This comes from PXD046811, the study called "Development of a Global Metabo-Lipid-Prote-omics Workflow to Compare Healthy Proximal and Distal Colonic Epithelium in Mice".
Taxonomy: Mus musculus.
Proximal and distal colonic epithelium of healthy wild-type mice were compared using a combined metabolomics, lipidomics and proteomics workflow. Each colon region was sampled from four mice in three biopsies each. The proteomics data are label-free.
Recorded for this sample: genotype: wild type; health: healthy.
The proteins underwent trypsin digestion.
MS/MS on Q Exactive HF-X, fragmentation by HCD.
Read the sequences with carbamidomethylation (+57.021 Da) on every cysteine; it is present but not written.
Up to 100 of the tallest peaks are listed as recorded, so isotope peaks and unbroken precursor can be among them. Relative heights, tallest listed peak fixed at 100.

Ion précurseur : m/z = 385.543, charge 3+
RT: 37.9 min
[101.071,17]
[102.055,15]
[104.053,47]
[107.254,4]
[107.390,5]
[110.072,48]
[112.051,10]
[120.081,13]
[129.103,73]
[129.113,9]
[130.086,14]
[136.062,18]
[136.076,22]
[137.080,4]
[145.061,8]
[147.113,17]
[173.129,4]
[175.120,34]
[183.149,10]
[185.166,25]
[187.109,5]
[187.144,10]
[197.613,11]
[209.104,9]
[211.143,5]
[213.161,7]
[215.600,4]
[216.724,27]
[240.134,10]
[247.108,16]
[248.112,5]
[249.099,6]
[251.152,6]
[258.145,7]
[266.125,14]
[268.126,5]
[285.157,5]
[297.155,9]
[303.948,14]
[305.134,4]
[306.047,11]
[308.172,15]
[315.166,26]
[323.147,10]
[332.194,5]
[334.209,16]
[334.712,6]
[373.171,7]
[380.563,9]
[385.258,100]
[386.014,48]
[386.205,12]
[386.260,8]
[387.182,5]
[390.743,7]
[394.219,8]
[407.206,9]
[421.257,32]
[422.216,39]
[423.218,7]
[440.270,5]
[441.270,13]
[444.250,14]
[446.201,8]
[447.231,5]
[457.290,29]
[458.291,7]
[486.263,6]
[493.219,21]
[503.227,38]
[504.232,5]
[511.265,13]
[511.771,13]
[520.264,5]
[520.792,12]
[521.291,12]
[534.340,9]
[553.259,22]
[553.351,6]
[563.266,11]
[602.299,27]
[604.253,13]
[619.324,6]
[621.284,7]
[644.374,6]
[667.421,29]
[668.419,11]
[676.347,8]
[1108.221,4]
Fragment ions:
- y1 +R, 175.120
- y4 +ASC, 493.219
- y5 +Q, 621.284
- b2 +HA, 209.104
- b3 +V, 308.172
- b4 +L, 421.257
- b5 +I, 534.340
- y5-NH3, 604.253
- immonium Q, 101.071
- immonium H, 110.072
- immonium R, 129.113
Shortlist:
1. HAVLIQASCR (high, 98%)
Calculated mass: 1153.6026 Da | Explained intensity: 16% | Cleavages seen: 6 of 9 | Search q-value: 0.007 | Neutral mass: 1153.607 Da | Order taken from the database: H1-A2, A7-C9